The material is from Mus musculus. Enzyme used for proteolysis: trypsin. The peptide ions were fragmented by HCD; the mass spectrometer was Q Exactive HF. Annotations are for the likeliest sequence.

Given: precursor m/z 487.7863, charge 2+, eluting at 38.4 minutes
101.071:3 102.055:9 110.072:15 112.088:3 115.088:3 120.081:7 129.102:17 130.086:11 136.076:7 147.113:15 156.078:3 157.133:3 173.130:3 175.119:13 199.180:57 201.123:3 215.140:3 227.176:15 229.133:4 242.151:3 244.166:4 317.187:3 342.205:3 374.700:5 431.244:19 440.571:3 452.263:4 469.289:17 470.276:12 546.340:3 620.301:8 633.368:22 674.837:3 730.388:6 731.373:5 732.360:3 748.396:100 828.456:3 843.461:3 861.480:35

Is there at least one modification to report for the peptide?
Modifications to report: none.

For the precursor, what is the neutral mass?
It comes to 973.558 Da, via (m/z − 1.00728) × 2.

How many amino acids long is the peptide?
The peptide has 9 residues.

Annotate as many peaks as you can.
y1 +K at 147.113; y5 at 546.340; y6 +S at 633.368; y6++ at 317.187; y7 +D at 748.396; y7++ at 374.700; y8 +L at 861.480; y8++ at 431.244; b2 +IL at 227.176; b3 +D at 342.205; b8 at 828.456; y1-H2O at 129.102; y1-NH3 at 130.086; y7-H2O at 730.388; y7-NH3 at 731.373; y8-H2O at 843.461; a2 at 199.180; imm. R-NH3 at 112.088

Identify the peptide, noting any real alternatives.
{"ILDSARATK": "almost certain, 99%"}

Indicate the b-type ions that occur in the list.
b2, b3 and b8.

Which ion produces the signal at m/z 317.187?
Peak at m/z 317.187, assigned y6++: the last 6 residues (SARATK), charge 2+.

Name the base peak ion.
The peak at m/z 748.396 comes from y7, that is, the last 7 residues (DSARATK), charge 1+.